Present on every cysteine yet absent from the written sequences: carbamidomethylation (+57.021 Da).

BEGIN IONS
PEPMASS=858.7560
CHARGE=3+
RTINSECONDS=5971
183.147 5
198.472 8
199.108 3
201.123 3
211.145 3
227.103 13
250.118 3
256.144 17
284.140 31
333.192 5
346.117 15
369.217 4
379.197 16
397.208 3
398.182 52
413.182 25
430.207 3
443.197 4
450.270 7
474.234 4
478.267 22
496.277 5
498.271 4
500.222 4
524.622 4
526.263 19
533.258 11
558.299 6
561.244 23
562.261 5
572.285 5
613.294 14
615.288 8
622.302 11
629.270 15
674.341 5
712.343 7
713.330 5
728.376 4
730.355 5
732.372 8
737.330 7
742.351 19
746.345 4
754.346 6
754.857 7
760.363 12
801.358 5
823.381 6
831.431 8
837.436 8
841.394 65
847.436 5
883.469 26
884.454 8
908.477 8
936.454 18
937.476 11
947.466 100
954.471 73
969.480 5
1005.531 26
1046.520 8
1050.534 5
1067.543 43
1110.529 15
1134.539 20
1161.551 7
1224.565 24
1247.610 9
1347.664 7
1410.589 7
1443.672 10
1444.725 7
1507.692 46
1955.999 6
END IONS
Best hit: EPLGVCGQIIPWNYPLDM[Oxidation]AAWK (0.99)
Elemental formula: C119H176N28O32S2
Error: +0.6 ppm
Bond coverage: 13 of 21
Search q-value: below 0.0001
Protein's organism: Sordaria macrospora
Precursor neutral mass: 2573.246 Da
Stretches of unproven order: E1-P2, L3-G4, C6-G7, P11-W12, P15-L16, M18-A20, W21-K22
Interpreted peaks:
333.19	y2
622.30	y5
737.33	y6
947.47	y8
474.23	y8²⁺
1110.53	y9
1224.57	y10
1507.69	y12
227.10	b2
397.21	b4
496.28	b5
713.33	b7
841.39	b8
954.47	b9
883.47	y8-CH4SO
379.20	b4-H2O
478.27	b5-H2O
823.38	b8-H2O
936.45	b9-H2O
1050.53	b10-NH3
199.11	a2
211.15	int. PL
256.14	int. PW-CO
284.14	int. PW
346.12	int. CGQ
398.18	int. PWN
561.24	int. PWNY

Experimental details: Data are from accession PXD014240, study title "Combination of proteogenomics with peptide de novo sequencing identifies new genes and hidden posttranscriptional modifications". The sample originates from Sordaria macrospora. The digest was prepared with trypsin.